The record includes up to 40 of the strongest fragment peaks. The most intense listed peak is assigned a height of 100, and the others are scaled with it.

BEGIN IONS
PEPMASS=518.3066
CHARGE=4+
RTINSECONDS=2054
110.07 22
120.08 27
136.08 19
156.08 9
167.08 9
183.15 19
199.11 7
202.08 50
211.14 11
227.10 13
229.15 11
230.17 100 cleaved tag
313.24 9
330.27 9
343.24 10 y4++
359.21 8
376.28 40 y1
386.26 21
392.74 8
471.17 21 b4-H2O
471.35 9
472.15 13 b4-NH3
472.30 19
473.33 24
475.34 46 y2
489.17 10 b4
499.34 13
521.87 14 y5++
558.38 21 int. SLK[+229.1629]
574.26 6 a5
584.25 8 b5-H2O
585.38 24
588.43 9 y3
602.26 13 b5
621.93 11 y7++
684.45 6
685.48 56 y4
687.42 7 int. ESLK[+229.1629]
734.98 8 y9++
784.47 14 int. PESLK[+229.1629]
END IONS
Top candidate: QMNDLPESLK[+229.1629]PIVK[+229.1629]
Probability correct: 99%
Runners-up: nothing close
Modifications: a TMT 6/10/11-plex tag on K10 and a TMT 6/10/11-plex tag on K14 | Chemical formula: C87[13C]8H162N20[15N]2O26S | Theoretical neutral mass: 2069.1960 Da | Mass error: +0.6 ppm | Explained intensity: 54% | Bonds covered: 8 of 13 | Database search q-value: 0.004 | Neutral mass: 2069.197 Da | Residues the ladder does not order: Q1-D4, P6-E7, S8-L9

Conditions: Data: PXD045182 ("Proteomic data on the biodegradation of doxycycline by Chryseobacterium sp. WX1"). Source species: Chryseobacterium sp. P567. Sample details: strain: WX1; material: cells; time: 24 h; medium: doxycycline degradation medium. The sample was digested using trypsin. The instrument in this experiment was Orbitrap Exploris 480; ions were fragmented by HCD.